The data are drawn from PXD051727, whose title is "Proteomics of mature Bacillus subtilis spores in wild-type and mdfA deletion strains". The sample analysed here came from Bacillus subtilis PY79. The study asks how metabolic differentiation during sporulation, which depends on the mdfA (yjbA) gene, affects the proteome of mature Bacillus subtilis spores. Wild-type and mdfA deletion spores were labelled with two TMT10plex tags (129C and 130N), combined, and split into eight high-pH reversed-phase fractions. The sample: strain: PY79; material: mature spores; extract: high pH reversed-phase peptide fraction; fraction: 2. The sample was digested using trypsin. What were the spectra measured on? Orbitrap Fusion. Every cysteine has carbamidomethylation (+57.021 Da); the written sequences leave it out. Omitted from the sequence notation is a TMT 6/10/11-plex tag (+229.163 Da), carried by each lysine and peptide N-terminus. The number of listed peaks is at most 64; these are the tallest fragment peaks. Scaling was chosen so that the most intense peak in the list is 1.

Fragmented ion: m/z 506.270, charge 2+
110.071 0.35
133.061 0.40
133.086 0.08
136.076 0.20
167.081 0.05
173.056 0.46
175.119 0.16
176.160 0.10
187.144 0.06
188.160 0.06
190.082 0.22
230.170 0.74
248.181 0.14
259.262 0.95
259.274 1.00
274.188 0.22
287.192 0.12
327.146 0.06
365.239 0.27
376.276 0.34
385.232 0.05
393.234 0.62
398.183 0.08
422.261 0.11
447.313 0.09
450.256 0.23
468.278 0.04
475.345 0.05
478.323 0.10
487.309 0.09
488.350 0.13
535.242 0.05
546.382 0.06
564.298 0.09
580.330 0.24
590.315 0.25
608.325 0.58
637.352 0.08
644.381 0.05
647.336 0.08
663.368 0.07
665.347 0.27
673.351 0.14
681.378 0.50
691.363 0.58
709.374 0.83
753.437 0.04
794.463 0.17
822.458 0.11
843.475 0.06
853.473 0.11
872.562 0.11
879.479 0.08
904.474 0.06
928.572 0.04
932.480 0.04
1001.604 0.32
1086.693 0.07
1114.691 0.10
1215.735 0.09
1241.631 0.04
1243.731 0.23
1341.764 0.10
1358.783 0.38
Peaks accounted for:
  133.06 y1
  136.08 imm. Y
  173.06 y2-NH3
  190.08 y2
  230.17 intact tag
  287.19 b1
  422.26 a2
  450.26 b2
  580.33 a4
  590.32 b4-H2O
  608.33 b4
  681.38 a5
  691.36 b5-H2O
  709.37 b5
  794.46 a6
  822.46 b6
  879.48 b7
Likeliest peptide: GYGTTLGN
Reliability: 0.99
Modified residues: only the fixed ones | Backbone bonds with an ion: 6 of 7 | Protein: DNA-directed RNA polymerase subunit alpha (rpoA, P20429) | Residues: 31-38 | Species: Bacillus subtilis | Measured neutral mass: 1010.525 Da | Order taken from the database: G3-T4